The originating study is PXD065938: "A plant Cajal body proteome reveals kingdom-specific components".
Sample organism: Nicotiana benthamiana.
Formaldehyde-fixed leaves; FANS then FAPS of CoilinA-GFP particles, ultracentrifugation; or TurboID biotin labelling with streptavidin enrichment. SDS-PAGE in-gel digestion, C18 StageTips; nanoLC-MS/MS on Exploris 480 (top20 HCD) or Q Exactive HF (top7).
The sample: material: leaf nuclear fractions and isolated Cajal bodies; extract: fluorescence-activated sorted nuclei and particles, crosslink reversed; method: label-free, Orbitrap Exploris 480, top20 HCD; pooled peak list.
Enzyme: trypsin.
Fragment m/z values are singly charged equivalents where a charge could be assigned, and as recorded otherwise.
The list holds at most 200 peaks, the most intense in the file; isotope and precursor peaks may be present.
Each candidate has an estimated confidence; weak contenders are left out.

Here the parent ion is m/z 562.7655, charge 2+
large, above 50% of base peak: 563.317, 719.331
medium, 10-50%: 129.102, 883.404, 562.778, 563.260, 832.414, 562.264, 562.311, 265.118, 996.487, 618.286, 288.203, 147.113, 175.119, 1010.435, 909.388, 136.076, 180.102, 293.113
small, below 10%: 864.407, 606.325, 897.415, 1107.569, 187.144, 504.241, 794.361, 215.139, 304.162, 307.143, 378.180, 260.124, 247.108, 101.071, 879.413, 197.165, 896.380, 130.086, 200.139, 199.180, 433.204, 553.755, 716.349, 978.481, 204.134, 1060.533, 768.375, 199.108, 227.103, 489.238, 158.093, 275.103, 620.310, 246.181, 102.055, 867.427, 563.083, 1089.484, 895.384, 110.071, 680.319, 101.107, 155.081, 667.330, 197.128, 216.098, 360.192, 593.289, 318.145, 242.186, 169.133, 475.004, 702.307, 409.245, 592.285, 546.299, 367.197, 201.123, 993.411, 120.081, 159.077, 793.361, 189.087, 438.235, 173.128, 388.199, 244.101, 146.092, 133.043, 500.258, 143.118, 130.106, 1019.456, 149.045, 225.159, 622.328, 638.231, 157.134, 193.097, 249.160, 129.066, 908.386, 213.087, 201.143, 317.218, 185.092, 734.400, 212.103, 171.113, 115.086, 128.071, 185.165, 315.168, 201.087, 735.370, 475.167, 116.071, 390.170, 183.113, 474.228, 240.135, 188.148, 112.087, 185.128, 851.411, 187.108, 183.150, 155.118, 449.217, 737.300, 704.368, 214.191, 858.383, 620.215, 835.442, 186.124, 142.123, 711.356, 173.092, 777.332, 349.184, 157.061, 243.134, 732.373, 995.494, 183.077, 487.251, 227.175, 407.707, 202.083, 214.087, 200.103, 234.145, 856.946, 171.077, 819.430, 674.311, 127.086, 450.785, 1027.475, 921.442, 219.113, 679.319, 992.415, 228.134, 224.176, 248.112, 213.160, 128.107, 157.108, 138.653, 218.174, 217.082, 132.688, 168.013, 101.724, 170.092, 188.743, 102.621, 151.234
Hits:
1. EYITNAEER, very high
Molecular formula: C47H73N13O19; Theoretical neutral mass: 1123.5146 Da; Precursor mass error: +1.7 ppm; Explained intensity: 22%; Bond coverage: 7 of 8; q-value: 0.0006; Measured neutral mass: 1123.516 Da; Order taken from the database: E1-Y2
Peak identities: 175.119: y1 | 304.162: y2 | 433.204: y3 | 504.241: y4 | 618.286: y5 | 719.331: y6 | 832.414: y7 | 293.113: b2 | 157.108: y1-H2O | 158.093: y1-NH3 | 702.307: y6-NH3 | 407.707: y7-H2O^2 | 275.103: b2-H2O | 489.238: b4-H2O | 674.311: b6-H2O | 102.055: a1 | 265.118: a2 | 553.755: precursor-H2O^2 | 112.087: imm. R-NH3 | 136.076: imm. Y